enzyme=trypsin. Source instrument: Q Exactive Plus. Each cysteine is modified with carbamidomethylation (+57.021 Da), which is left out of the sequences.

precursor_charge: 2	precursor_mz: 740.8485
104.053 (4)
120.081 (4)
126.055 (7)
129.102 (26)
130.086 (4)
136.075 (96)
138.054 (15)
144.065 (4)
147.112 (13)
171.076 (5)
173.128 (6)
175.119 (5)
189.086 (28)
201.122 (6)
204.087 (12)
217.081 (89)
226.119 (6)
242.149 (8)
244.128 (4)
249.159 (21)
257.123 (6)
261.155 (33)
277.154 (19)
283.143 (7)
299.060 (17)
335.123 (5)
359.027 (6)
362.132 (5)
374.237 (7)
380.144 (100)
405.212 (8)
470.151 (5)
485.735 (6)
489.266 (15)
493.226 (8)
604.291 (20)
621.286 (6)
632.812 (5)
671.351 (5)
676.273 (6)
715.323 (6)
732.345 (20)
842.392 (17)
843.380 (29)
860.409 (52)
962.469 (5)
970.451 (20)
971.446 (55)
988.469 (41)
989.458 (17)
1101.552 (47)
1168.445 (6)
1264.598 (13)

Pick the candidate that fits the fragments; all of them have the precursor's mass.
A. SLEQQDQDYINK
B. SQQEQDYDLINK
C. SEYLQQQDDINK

Final answer: C, SEYLQQQDDINK. The matched b and y ions number 4 for A, 3 for B and 14 for C.

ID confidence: very strong, 99%
Fragment assignments: y1-H2O at 129.10; y1-NH3 at 130.09; Imm-Y at 136.08; y1 at 147.11; a2 at 189.09; b2 at 217.08; internal LQ at 242.15; y2-NH3 at 244.13; internal YL-CO at 249.16; internal QQ at 257.12; y2 at 261.16; internal YL at 277.15; b3-H2O at 362.13; y3 at 374.24; b3 at 380.14; internal YLQ at 405.21; y8-H2O++ at 485.74; y4 at 489.27; b4 at 493.23; y5 at 604.29; b5 at 621.29; y10++ at 632.81; y6-NH3 at 715.32; y6 at 732.35; y7-H2O at 842.39; y7-NH3 at 843.38; y7 at 860.41; y8-H2O at 970.45; y8-NH3 at 971.45; y8 at 988.47; y9 at 1101.55